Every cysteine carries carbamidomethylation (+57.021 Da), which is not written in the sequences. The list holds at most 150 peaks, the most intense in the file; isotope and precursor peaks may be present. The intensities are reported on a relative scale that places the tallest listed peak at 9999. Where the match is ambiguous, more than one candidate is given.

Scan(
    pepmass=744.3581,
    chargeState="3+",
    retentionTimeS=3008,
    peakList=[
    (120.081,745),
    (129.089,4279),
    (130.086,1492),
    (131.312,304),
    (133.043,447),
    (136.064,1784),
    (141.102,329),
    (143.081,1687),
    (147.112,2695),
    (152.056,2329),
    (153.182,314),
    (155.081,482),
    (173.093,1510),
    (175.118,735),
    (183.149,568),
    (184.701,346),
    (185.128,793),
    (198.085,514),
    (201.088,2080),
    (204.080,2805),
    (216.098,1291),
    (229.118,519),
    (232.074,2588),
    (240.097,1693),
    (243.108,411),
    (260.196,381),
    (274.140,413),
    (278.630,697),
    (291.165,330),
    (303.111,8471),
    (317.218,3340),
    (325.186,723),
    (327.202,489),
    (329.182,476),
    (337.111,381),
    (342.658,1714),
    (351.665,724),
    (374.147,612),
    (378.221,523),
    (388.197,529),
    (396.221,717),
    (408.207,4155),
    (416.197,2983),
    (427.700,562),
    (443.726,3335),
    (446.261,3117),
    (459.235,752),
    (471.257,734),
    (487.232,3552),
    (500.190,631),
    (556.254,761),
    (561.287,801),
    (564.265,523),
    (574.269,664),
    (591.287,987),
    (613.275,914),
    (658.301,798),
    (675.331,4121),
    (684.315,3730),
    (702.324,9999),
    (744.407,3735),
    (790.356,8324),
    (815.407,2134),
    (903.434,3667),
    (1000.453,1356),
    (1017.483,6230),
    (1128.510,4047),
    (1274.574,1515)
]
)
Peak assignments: 147.112 (y1) | 260.196 (y2) | 317.218 (y3) | 446.261 (y4) | 561.287 (y5) | 675.331 (y6) | 790.356 (y7) | 903.434 (y8) | 1017.483 (y9) | 1274.574 (y11) | 232.074 (b2) | 303.111 (b3) | 416.197 (b4) | 487.232 (b5) | 574.269 (b6) | 702.324 (b7) | 815.407 (b8) | 130.086 (y1-NH3) | 658.301 (y6-NH3) | 1000.453 (y9-NH3) | 1128.510 (y10-NH3) | 564.265 (y10-H2O++) | 556.254 (b6-H2O) | 684.315 (b7-H2O) | 133.043 (a1) | 204.080 (a2) | 459.235 (a5) | 143.081 (int AA) | 173.093 (int AE-CO) | 185.128 (int AL) | 198.085 (int SQ-H2O) | 201.088 (int AE) | 216.098 (int SQ) | 229.118 (int LD) | 243.108 (int QN) | 327.202 (int AALA) | 329.182 (int SQI)
Sequence: CAALASQIAAEQNLDNDEGLK
Assignment confidence: almost certain, 99%
Modifications: only the fixed ones | Molecular formula: C91H151N27O36S | Monoisotopic mass: 2230.0536 Da | Precursor mass error: -0.5 ppm | Intensity explained: 71% | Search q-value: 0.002 | Protein's organism: Homo sapiens | Cleavage: one end was not made by the enzyme

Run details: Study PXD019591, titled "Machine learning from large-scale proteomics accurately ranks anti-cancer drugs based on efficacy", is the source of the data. Material from Homo sapiens was analysed. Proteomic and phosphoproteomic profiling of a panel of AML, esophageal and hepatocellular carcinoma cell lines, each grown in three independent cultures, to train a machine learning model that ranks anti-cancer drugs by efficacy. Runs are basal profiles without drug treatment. Recorded for this sample: material: cancer cell line. Peptides were produced with trypsin as the protease. For these measurements the instrument was Q Exactive Plus.